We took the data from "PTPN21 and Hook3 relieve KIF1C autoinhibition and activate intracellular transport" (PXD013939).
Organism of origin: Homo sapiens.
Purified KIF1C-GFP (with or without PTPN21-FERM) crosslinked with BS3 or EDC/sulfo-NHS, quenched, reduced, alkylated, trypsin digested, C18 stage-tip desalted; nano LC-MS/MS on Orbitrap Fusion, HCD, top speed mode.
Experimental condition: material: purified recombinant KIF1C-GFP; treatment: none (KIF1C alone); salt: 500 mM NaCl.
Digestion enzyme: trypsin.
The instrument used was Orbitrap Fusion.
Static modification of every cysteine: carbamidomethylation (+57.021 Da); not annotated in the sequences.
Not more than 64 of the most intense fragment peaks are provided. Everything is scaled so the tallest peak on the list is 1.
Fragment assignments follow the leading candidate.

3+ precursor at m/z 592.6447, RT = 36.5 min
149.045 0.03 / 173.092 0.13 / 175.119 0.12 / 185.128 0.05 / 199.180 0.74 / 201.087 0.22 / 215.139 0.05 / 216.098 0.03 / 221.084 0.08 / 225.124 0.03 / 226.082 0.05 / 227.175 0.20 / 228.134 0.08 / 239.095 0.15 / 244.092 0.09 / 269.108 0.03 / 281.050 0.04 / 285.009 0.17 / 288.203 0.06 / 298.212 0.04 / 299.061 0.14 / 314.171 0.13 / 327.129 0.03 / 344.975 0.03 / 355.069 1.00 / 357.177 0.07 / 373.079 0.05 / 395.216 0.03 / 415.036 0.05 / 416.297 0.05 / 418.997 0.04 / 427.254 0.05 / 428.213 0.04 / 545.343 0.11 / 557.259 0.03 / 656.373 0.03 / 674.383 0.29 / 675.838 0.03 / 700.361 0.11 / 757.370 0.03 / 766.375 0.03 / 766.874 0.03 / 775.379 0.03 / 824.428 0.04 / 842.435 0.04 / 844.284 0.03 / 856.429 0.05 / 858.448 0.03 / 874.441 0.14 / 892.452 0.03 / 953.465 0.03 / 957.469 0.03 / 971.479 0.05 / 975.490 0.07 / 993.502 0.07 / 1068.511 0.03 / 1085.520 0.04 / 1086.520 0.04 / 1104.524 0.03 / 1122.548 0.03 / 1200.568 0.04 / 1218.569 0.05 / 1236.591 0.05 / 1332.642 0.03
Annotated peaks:
  175.119 y1 +R
  288.203 y2 +L
  416.297 y3 +K
  545.343 y4 +E
  674.383 y5 +E
  892.452 y6 +W(+31.99)
  993.502 y7 +T
  1122.548 y8 +E
  1236.591 y9 +N
  775.379 y12 2+ +AEL
  227.175 b2 +II
  298.212 b3 +A
  427.254 b4 +E
  656.373 y5-H2O
  874.441 y6-H2O
  975.490 y7-H2O
  1104.524 y8-H2O
  1218.569 y9-H2O
  1332.642 y10-NH3
  766.375 y12-H2O 2+
  1085.520 b9-NH3
  199.180 a2
  173.092 internal-AE-CO
  185.128 internal-IA
  201.087 internal-AE
  216.098 internal-NE-CO
  226.082 internal-NE-H2O
  228.134 internal-LN
  244.092 internal-NE
  314.171 internal-IAE
  357.177 internal-ELN
  428.213 internal-AELN
  766.874 y12-H2O 2+ isotope
  1086.520 b9-NH3 isotope
Possible peptides: {"IIAELNETW(+31.99)EEKLR": "fairly confident"}
Explained intensity: 56%
Bond coverage: 12 of 13